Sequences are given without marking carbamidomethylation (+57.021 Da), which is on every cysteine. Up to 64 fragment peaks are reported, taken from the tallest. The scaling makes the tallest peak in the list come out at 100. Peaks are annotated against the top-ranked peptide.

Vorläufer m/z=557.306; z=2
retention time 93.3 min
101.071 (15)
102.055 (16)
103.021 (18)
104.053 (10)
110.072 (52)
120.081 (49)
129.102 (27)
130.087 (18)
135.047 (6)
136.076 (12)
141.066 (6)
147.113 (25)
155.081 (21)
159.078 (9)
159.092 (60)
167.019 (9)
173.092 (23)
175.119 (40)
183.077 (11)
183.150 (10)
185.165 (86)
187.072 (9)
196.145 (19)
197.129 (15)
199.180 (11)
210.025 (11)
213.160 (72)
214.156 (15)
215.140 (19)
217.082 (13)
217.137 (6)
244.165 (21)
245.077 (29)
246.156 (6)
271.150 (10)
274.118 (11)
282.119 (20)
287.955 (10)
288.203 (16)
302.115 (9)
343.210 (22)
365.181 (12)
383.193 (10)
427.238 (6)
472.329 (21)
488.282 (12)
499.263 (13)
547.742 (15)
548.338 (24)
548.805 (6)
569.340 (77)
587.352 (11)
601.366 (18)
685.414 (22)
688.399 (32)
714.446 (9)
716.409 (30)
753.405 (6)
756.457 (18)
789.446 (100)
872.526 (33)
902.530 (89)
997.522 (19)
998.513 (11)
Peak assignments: 175.12 = y1, 288.20 = y2, 685.41 = y5, 343.21 = y5^2+, 756.46 = y6, 245.08 = b2, 217.08 = a2, 102.06 = E immonium, 110.07 = H immonium, 120.08 = F immonium
Match: DELAHFLLR
Probability: 0.65
Next best: another sequence or form, 0.35
Neutral mass: 1112.597 Da

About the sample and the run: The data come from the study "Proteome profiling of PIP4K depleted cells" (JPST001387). The sample was taken from Homo sapiens. Sample conditions: strain: U2OS; material: cells. Protease used: trypsin. The mass spectrometer used for acquisition was Q Exactive.